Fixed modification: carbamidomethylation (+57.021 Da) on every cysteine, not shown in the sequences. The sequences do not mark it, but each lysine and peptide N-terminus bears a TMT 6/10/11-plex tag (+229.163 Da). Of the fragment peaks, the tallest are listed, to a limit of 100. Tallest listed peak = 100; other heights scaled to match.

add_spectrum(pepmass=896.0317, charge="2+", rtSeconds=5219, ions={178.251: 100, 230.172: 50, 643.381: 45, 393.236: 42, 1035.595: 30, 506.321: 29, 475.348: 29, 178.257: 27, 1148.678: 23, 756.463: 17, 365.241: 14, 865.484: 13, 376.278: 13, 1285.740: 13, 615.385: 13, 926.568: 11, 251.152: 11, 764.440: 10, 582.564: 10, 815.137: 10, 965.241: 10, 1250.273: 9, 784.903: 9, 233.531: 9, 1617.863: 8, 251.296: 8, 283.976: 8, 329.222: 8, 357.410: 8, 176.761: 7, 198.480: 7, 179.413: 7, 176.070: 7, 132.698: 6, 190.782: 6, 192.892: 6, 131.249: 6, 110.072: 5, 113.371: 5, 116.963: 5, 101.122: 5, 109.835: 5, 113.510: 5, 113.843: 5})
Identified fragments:
y1	376.278
y2	475.348
y5	764.440
y6	865.484
y8	1035.595
y9	1148.678
y10	1285.740
b1	393.236
b2	506.321
b3	643.381
b4	756.463
b6	926.568
a1	365.241
a3	615.385
int(LH)	251.152
H immonium	110.072
intact tag	230.172
Top hit: YLHLGLTSSDVK (secure, 99%)
Modifications: only the fixed ones; Molecular formula: C76[13C]8H137N17[15N]2O23; Mass error: +8.1 ppm; Explained intensity: 55%; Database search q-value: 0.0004; Species: Desulfitobacterium hafniense; Order not fixed by the main ion series: G5-L6, S8-D10

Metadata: The sample was prepared from Desulfitobacterium hafniense DCB-2. The sample: strain: DCB-2; material: cells; extract: OFF-Gel peptide fraction; fraction: 09. Protease: trypsin. Which instrument and fragmentation? Orbitrap Fusion Lumos and HCD.